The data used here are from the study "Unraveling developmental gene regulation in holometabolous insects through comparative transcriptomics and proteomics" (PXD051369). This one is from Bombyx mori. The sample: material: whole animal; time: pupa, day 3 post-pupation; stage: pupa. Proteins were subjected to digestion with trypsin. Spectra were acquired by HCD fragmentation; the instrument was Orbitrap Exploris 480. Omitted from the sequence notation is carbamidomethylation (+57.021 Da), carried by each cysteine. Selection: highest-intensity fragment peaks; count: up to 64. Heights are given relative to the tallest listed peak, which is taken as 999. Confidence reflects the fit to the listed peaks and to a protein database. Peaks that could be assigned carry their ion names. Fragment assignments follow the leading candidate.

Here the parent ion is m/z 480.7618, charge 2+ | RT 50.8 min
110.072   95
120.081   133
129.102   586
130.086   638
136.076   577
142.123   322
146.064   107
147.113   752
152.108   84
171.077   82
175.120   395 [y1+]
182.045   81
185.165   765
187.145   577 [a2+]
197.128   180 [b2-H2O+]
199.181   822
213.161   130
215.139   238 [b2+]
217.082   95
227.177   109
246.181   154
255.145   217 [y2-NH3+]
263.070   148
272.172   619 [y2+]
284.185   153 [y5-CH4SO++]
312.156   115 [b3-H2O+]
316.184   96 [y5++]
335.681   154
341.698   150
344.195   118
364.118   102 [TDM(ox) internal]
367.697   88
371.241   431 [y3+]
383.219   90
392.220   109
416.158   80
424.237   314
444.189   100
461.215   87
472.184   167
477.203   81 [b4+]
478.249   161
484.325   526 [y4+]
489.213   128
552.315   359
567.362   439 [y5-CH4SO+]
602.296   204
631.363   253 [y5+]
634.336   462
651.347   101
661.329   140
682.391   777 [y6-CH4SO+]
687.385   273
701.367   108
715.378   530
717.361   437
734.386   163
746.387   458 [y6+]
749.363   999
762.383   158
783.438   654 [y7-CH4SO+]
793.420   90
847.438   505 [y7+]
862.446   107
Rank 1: ITDM(ox)IVPR [0.99]
Precursor mass error: -2.0 ppm | Bond coverage: 7 of 7 | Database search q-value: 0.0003 | Organism: Bombyx mori | Measured neutral mass: 959.509 Da